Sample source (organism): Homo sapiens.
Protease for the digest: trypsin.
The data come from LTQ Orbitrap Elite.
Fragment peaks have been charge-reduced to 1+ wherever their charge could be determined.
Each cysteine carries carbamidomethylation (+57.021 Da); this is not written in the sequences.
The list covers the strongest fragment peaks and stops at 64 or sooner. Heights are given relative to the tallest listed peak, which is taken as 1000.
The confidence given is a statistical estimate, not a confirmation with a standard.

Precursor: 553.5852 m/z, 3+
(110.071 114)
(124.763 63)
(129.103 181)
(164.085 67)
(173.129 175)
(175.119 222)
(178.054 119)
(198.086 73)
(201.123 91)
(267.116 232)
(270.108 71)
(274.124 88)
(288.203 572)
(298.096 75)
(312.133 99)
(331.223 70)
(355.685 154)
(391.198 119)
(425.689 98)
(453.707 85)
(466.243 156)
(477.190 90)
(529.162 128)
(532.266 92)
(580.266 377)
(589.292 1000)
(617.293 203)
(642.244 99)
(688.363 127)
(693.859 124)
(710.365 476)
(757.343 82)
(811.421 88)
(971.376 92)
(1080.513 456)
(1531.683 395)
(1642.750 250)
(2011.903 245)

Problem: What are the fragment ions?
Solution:
- H immonium, 110.071
- y1+, 175.119
- y2+, 288.203
- b2+, 298.096
- b9-H2O++, 477.190
- b4+, 529.162
- y4+, 532.266
- y5+, 589.292
- b5+, 642.244
- y6+, 688.363
- b9+, 971.376

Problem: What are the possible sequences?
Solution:
  CHACIGGTNVGEDIR: near certain

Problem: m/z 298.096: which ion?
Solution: m/z 298.096: b2+, the first 2 residues (CH), charge 1+.

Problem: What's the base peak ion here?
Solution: Ion y5+ is the peak at m/z 589.292: the last 5 residues (GEDIR), charge 1+.

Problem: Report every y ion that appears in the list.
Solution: y1, y2, y4, y5 and y6.

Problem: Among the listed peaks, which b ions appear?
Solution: b2, b4, b5 and b9.